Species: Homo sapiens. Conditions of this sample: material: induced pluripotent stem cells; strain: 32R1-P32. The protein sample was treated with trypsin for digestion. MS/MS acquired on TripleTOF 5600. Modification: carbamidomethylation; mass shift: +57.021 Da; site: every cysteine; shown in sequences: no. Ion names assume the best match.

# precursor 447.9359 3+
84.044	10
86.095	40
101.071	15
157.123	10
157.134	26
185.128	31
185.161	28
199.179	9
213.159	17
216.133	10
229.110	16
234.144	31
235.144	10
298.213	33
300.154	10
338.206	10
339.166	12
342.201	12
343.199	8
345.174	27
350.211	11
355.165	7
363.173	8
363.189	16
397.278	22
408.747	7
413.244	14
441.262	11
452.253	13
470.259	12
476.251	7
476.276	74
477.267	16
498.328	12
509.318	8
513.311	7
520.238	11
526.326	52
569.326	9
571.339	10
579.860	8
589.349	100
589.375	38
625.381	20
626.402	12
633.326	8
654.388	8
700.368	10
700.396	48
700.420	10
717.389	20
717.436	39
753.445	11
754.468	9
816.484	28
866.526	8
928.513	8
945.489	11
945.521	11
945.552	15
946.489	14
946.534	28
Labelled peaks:
  234.144 y2
  363.189 y3
  476.276 y4
  589.349 y5
  816.484 y7
  408.747 y7++
  945.521 y8
  185.128 b2
  298.213 b3
  397.278 b4
  526.326 b5
  625.381 b6
  753.445 b7
  866.526 b8
  216.133 y2-H2O
  345.174 y3-H2O
  571.339 y5-H2O
  700.396 y6-NH3
  350.211 y6-H2O++
  928.513 y8-NH3
  157.134 a2
  498.328 a5
  213.159 internal LV
  342.201 internal LVE
  470.259 internal EVQL
  84.044 E-H2O immonium
  86.095 L/I immonium
  101.071 Q immonium
Rank 1: ALLVEVQLLESK, probability 99%
Modifications: none
Precursor error: -4.2 ppm
Share of listed intensity explained: 61%
From protein: 26S proteasome non-ATPase regulatory subunit 11 (PSMD11, O00231)
Species: Homo sapiens
Neutral mass: 1340.786 Da
Stretches of unproven order: A1-L2, S11-K12